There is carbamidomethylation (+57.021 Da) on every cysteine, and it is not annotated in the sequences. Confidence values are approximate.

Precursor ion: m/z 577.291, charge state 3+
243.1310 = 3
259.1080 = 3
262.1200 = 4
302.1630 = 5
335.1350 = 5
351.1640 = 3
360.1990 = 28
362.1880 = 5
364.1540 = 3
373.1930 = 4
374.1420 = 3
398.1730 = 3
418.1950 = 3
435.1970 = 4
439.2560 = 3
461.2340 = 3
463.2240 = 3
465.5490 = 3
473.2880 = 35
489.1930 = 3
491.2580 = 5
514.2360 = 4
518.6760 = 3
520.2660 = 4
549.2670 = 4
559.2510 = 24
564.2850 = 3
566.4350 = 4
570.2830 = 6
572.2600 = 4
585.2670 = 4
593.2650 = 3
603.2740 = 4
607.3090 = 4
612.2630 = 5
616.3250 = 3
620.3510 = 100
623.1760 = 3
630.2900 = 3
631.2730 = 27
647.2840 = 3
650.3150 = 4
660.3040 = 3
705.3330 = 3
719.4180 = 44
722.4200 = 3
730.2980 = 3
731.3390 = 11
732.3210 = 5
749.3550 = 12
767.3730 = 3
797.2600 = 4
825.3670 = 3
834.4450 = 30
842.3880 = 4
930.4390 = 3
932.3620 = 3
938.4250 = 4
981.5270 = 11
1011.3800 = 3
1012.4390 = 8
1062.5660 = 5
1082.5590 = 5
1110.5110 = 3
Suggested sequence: EIGNYATFDVFINAR (high, 99%)
Molecular formula: C79H116N20O24
Theoretical neutral mass: 1728.8471 Da
Share of listed intensity explained: 69%
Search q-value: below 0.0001
Neutral mass: 1728.851 Da
Fragment matches: b2 = 243.1310 | y5-17^2 = 302.1630 | int(GNY) = 335.1350 | y3 = 360.1990 | y4 = 473.2880 | y8^2 = 491.2580 | b5-18 = 559.2510 | y5 = 620.3510 | b6-18 = 630.2900 | b6-17 = 631.2730 | y11-17^2 = 650.3150 | y6 = 719.4180 | b7-18 = 731.3390 | b7-17 = 732.3210 | b7 = 749.3550 | y7 = 834.4450 | y8 = 981.5270 | y9 = 1082.5590 | b10 = 1110.5110

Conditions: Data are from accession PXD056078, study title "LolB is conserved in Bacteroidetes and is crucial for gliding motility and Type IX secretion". The sample comes from Flavobacterium johnsoniae. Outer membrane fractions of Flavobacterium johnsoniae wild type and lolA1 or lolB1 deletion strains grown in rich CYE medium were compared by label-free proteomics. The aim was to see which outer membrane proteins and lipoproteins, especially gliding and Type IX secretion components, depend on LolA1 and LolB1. The proteins had been digested by trypsin. Spectra from timsTOF Pro.